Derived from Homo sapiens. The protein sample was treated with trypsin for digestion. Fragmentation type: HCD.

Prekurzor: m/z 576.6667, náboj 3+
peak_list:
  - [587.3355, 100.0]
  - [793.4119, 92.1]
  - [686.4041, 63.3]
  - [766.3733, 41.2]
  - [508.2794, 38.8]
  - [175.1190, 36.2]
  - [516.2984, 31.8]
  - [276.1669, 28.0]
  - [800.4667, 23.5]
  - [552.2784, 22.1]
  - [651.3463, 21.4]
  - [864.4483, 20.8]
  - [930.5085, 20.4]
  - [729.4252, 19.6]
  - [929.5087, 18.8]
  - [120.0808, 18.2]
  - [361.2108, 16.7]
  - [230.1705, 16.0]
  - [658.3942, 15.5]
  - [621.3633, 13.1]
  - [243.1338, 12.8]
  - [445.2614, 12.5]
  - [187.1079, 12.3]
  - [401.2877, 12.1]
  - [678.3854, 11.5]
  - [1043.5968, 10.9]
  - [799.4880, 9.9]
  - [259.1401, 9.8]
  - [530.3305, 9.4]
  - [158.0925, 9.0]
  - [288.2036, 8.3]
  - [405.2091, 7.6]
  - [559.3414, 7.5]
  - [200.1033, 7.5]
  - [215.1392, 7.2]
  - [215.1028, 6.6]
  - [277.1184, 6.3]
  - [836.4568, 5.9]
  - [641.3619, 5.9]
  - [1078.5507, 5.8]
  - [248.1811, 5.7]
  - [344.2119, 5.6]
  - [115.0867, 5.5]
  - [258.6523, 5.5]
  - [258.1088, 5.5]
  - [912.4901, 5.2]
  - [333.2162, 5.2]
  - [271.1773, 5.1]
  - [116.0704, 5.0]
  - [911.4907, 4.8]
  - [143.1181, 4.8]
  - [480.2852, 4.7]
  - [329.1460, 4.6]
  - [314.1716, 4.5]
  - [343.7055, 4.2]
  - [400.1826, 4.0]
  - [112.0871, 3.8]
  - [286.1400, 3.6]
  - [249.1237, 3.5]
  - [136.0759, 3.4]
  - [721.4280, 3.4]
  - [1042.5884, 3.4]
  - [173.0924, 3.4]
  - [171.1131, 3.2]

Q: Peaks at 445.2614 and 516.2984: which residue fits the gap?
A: The spacing comes out at 71.0370. That corresponds to alanine (A), residue mass 71.0371.

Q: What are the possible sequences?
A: {"(tmt)-NTAAVLEAAQELLR": "very high"}

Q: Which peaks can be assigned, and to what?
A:
587.34: b4
686.40: b5
175.12: y1
516.30: b3
800.47: y7
930.51: y8 iso1
729.43: y6
929.51: y8
230.17: intact tag
658.39: y5
243.13: int LE
445.26: b2
401.29: y3
799.49: b6
530.33: y4
158.09: y1-NH3
288.20: y2
559.34: a4
200.10: int AQ
215.14: int LE-CO
641.36: y5-NH3
344.21: b1
258.11: int QE
271.18: y2-NH3
143.12: int AV-CO
329.15: int AQE
314.17: int LEA
400.18: int EAAQ
112.09: imm(R-NH3)
1042.59: y9
173.09: int TA
171.11: int AV

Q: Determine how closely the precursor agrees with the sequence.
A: By calculation the m/z is 576.6666, which means an error of +0.1 ppm.

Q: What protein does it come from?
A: ATPase family gene 2 protein homolog B (AFG2B, Q9BVQ7), residues 127 to 140.